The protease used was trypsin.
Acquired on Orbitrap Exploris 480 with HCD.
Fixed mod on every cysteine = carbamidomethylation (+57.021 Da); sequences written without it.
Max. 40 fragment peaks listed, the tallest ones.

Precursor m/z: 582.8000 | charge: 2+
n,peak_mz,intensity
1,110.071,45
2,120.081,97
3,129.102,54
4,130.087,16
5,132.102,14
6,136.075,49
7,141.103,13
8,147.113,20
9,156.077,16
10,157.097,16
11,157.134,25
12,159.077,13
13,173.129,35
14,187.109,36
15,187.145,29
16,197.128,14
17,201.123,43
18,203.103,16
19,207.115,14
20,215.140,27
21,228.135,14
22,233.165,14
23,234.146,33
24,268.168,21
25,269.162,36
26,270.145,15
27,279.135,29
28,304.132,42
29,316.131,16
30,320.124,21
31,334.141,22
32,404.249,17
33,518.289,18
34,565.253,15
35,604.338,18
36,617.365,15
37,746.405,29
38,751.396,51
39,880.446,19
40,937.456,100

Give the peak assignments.
  147.113 y_1
  234.146 y_2
  518.289 y_5
  617.365 y_6
  746.405 y_7
  320.124 b_3
  129.102 y_1-18
  130.087 y_1-17
  120.081 Imm-F

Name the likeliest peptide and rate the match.
1) GDFVEVVGQSK	confident, 99%

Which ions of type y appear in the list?
y1, y2, y5, y6 and y7.

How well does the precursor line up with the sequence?
The m/z should be 582.7984 in theory, so the error is +2.7 ppm.